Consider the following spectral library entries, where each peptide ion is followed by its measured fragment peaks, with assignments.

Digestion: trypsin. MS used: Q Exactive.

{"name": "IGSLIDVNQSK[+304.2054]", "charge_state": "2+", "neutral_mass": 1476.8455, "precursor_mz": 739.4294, "mz_array": [139.087, 143.101, 145.109, 147.109, 155.117, 166.102, 171.113, 173.129, 175.119, 199.180, 201.123, 201.182, 203.183, 213.124, 219.193, 223.199, 227.175, 240.134, 258.145, 305.208, 325.224, 328.448, 343.234, 353.219, 371.227, 451.315, 454.230, 468.246, 538.345, 649.368, 666.406, 780.448, 879.516, 994.542, 1107.621], "intensity_array": [8, 12, 12, 7, 7, 8, 39, 24, 9, 22, 8, 37, 10, 6, 36, 8, 11, 100, 87, 10, 25, 7, 43, 41, 28, 39, 8, 9, 53, 8, 9, 59, 23, 50, 9], "ion": ["", "", "", "", "", "", "b2", "int(SL-CO)", "", "int(LI-CO)", "int(SL)", "", "", "", "", "", "int(LI)", "b3-H2O", "b3", "", "", "", "a4", "b4-H2O", "b4", "y1", "", "", "y2", "", "y3", "y4", "y5", "y6", "y7"]}
Confidence: 0.99

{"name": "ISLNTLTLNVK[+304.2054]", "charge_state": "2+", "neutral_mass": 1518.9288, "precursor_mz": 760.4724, "mz_array": [110.071, 136.076, 141.102, 143.100, 145.099, 145.109, 161.110, 163.111, 166.101, 173.128, 183.113, 187.144, 198.087, 201.122, 201.183, 203.184, 205.189, 215.138, 216.098, 219.192, 223.200, 228.133, 284.160, 296.196, 298.176, 305.207, 311.171, 329.182, 397.247, 398.201, 416.213, 420.235, 451.314, 484.277, 511.286, 550.380, 664.423, 777.505, 878.557, 991.634], "intensity_array": [25, 13, 8, 24, 8, 20, 13, 7, 15, 33, 23, 19, 32, 39, 52, 15, 7, 13, 38, 44, 7, 27, 13, 17, 7, 19, 22, 27, 7, 26, 19, 7, 100, 7, 22, 43, 62, 37, 67, 23], "ion": ["", "", "", "", "", "", "", "", "", "a2", "b2-H2O", "int(TL-CO)", "int(NT-H2O)", "b2", "", "", "", "int(TL)", "int(NT)", "", "", "int(LN)", "", "b3-H2O", "", "tag ion", "", "", "", "", "int(SLNT)", "", "y1", "", "b5-H2O", "y2", "y3", "y4", "y5", "y6"]}
Confidence: 0.99